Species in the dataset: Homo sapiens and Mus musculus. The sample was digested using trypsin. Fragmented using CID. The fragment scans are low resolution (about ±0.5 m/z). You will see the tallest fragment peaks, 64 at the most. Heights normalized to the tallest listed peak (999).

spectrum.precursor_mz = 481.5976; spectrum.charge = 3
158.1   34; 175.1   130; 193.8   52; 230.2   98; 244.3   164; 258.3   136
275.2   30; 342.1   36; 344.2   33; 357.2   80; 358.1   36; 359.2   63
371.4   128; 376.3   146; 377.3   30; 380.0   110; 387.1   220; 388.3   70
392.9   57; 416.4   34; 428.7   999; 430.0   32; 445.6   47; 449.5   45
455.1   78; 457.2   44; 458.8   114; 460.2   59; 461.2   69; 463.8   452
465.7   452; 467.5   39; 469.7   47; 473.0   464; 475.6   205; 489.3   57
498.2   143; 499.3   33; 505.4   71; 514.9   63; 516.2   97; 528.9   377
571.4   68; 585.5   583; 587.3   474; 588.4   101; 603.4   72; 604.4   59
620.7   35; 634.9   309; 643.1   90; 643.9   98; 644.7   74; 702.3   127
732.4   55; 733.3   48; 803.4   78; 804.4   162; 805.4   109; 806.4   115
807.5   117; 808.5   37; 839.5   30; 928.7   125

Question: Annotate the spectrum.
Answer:
  175.1 y1
  258.3 b2++
  371.4 b4++
  428.7 b5++
  475.6 precursor-H2O+++
  498.2 b2-NH3 or y4-H2O
  516.2 y4
  528.9 b7++
  585.5 b8++
  587.3 y5
  588.4 y5 M+1
  634.9 b9++
  702.3 y6

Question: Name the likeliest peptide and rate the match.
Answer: (+229.16)-REPEDAELVR (prob. 98%)

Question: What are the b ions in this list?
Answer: b2, b4, b5, b7, b8 and b9.

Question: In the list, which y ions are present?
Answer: y1, y4, y5 and y6.

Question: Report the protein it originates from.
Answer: A-kinase anchor protein 7 isoform alpha (Akap7, O55074, Mus musculus), residues 22 to 31.

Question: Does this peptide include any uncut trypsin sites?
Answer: 1, located after R1.